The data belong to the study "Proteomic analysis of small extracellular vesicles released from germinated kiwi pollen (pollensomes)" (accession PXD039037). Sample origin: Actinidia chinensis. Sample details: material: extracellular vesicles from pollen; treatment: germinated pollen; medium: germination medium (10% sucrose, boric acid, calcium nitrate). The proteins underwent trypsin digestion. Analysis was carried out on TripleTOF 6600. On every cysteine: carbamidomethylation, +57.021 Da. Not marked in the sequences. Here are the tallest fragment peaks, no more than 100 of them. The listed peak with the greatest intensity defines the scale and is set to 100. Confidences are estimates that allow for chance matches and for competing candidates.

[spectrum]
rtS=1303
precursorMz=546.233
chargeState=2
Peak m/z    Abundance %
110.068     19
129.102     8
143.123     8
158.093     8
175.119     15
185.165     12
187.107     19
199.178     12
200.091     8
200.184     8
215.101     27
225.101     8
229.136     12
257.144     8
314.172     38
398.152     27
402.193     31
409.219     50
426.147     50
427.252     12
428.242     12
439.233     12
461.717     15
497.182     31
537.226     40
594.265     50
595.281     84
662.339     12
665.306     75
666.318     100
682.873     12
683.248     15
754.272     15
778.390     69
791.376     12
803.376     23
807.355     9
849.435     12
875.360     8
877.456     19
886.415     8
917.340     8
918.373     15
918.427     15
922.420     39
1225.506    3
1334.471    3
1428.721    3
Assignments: 175.119 = y1 +R | 409.219 = y3 +AY | 595.281 = y5 +AD | 666.318 = y6 +A | 803.376 = y7 +H | 402.193 = y7^2+ | 426.147 = b3 +(ac)-MDH | 497.182 = b4 +A | 683.248 = b6 +AD | 754.272 = b7 +A | 917.340 = b8 +Y | 158.093 = y1-NH3 | 398.152 = a3 | 537.226 = precursor-H2O^2+
Possible peptides:
#1 (ac)-MDHAADAYR [near certain]
PTMs: acetylation on the N-terminus
Formula: C45H66N14O16S
Explained intensity: 45%
Cleavages seen: 6 of 8
Observed mass: 1090.451 Da
Order not fixed by the main ion series: M1-D2, A5-D6